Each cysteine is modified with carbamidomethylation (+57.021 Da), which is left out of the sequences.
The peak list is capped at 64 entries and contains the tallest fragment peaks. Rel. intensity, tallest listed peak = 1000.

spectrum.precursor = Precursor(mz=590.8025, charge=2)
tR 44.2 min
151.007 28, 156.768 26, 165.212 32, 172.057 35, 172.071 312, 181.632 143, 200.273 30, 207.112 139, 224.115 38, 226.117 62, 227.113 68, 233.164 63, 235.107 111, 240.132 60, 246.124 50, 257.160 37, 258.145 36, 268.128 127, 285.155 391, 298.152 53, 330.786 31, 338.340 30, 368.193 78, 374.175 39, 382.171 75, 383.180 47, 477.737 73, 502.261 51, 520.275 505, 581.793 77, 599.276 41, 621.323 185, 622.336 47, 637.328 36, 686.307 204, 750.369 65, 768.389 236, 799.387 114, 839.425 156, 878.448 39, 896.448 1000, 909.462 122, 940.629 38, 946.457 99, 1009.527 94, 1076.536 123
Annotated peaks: {"520.275": "y4", "621.323": "y5 +T", "768.389": "y6 +F", "839.425": "y7 +A", "896.448": "y8 +G", "1009.527": "y9 +L", "172.071": "b2 +NG", "285.155": "b3 +L", "258.145": "y2-H2O", "502.261": "y4-H2O", "268.128": "b3-NH3", "257.160": "a3", "581.793": "p-H2O^2"}
Peptide call: NGLGAFTPFEK (confidence 99%)
PTMs: none
Elemental formula: C55H81N13O16
Intensity explained: 59%
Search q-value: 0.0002
Protein: Nucleoporin NUP170 (NUP170, P38181)
Protein positions: 140-150
Neutral mass: 1179.590 Da
Order taken from the database: N1-G2, P8-K11

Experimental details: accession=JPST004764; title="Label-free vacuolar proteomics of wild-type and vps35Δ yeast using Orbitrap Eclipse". The sample comes from Saccharomyces cerevisiae. Recorded for this sample: strain: BY4741; material: isolated vacuoles; genotype: wild type; time: stationary phase. The proteins were cleaved with trypsin. Tandem mass spectra were obtained on Orbitrap Eclipse by means of HCD fragmentation.